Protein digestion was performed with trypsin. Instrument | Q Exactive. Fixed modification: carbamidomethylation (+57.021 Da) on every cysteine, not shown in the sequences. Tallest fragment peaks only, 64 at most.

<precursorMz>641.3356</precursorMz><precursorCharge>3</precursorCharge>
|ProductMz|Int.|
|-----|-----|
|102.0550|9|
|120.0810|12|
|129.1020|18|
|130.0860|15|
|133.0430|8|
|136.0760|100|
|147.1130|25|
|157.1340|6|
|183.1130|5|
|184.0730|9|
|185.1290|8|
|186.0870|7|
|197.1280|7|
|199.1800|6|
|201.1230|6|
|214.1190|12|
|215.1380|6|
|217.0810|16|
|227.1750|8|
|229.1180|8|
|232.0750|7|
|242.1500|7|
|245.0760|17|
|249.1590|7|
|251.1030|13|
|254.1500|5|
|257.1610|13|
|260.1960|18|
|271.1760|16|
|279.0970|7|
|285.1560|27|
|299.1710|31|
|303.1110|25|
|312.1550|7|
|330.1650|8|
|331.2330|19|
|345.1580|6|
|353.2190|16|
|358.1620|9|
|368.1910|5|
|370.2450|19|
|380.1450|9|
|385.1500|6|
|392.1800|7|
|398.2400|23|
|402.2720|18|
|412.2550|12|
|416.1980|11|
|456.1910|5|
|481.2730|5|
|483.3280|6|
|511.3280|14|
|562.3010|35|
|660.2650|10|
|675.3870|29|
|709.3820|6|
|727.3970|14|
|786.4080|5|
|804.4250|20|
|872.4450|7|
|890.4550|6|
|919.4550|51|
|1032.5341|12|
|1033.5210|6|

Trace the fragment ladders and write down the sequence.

Precursor (3+) at m/z 641.3356: neutral mass 1920.985 Da.

The y-ion series, read from the C-terminus, with a start of 19.018 (water plus a proton):
y1 147.1130: +128.0952 = K
y2 260.1960: +113.0830 = L/I
y3 331.2330: +71.0370 = A
y4 402.2720: +71.0390 = A
y5 562.3010: +160.0290 = C(+57.02)
y6 675.3870: +113.0860 = L/I
y7 804.4250: +129.0380 = E
y8 919.4550: +115.0300 = D
y9 1032.5341: +113.0791 = L/I
Whole peptide (MH+) minus the last y ion: 889.46 = a gap, not read here

b series read N-terminus first; origin at a proton (1.007):
b(n) 214.1190: +213.1117 = possibly G + R, or N + V (order not shown)
b(n) 285.1560: +71.0370 = A
b(n) 398.2400: +113.0840 = L/I
b(n) 511.3280: +113.0880 = L/I
b(n) 727.3970: +216.0690 = possibly D + T, or E + S (order not shown)
b(n) 890.4550: +163.0580 = Y

Sequence with mass gaps: <gap 213.1117>ALL<gap 216.0690>YLDELCAALK. L is written for L/I.

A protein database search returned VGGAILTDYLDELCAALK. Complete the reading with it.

VGG accounts for the 213.1117 gap (calc. 213.111).
TD accounts for the 216.0690 gap (calc. 216.075).
The peptide's calculated mass is 1920.987 Da.

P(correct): 0.99
Peak assignments:
| m/z | ion |
|---|---|
| 102.0550 | imm. E |
| 129.1020 | a2 |
| 130.0860 | y1-NH3 |
| 133.0430 | imm. C(cam) |
| 136.0760 | imm. Y |
| 147.1130 | y1 |
| 157.1340 | internal-AI-CO |
| 185.1290 | internal-AI |
| 186.0870 | internal-GGA |
| 197.1280 | internal-LT-H2O |
| 199.1800 | internal-IL-CO |
| 201.1230 | internal-LD-CO |
| 214.1190 | b3 |
| 215.1380 | internal-LT |
| 217.0810 | internal-TD |
| 227.1750 | internal-IL |
| 229.1180 | internal-LD |
| 232.0750 | internal-CA |
| 242.1500 | internal-GAI |
| 245.0760 | internal-DE |
| 251.1030 | internal-DY-CO |
| 257.1610 | a4 |
| 260.1960 | y2 |
| 279.0970 | internal-DY |
| 285.1560 | b4 |
| 299.1710 | internal-GGAI |
| 303.1110 | internal-CAA |
| 312.1550 | internal-LTD-H2O |
| 330.1650 | internal-LTD |
| 331.2330 | y3 |
| 345.1580 | internal-LCA |
| 358.1620 | internal-LDE |
| 370.2450 | a5 |
| 380.1450 | internal-TDY |
| 392.1800 | internal-DYL |
| 398.2400 | b5 |
| 402.2720 | y4 |
| 416.1980 | internal-LCAA |
| 483.3280 | a6 |
| 511.3280 | b6 |
| 562.3010 | y5 |
| 675.3870 | y6 |
| 709.3820 | b8-H2O |
| 727.3970 | b8 |
| 786.4080 | y7-H2O |
| 804.4250 | y7 |
| 872.4450 | b9-H2O |
| 890.4550 | b9 |
| 919.4550 | y8 |
| 1032.5341 | y9 |